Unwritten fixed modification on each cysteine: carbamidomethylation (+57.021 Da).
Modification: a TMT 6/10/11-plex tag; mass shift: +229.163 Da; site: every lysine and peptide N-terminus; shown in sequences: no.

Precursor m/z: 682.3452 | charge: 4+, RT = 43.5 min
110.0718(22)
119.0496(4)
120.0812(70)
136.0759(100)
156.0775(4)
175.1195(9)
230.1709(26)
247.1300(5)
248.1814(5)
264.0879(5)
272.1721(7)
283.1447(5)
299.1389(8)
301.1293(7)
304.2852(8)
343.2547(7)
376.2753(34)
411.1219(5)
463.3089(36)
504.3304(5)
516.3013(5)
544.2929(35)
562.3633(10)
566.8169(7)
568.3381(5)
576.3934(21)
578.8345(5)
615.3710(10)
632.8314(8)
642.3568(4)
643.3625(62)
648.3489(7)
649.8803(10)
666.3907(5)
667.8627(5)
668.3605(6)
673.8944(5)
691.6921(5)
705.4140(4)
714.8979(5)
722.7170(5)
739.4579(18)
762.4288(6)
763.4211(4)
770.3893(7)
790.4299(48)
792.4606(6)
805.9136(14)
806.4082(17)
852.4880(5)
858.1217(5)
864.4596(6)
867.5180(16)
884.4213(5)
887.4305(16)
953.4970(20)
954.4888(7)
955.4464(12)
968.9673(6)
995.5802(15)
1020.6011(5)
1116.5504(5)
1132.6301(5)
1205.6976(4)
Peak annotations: y1 +K at 376.2753, y2 +S at 463.3089, y3 +L at 576.3934, y4 +Y at 739.4579, y5 +Q at 867.5180, y6 +Q at 995.5802, y7 +H at 1132.6301, y7(2+) at 566.8169, y8(2+) +Y at 648.3489, y10(2+) +ED at 770.3893, y11(2+) +A at 805.9136, y12(2+) +Y at 887.4305, y13(2+) +Y at 968.9673, b3 +EGQ at 544.2929, b4 +V at 643.3625, b5 +F at 790.4299, b6 +Y at 953.4970, b7 +Y at 1116.5504, a3 at 516.3013, a4 at 615.3710, int(YH) at 301.1293, Imm-H at 110.0718, Imm-F at 120.0812, Imm-Y at 136.0759, intact tag at 230.1709, y11(2+)+i at 806.4082
Peptide candidates:
- EGQVFYYAEDYHQQYLSK | 0.99
Elemental formula: C121[13C]8H182N26[15N]2O37
Calculated mass: 2725.3430 Da
Mass error: +3.2 ppm
Residues the ladder does not order: E1-Q3, E9-D10

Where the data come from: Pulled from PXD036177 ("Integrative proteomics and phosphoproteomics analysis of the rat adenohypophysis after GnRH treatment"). The sample was taken from Rattus norvegicus. The sample: material: adenohypophysis; multiplexed conditions: negative control and GnRH (gonadorelin) treated. The digest was prepared with trypsin. Fragmentation by HCD; spectra measured on Q Exactive HF.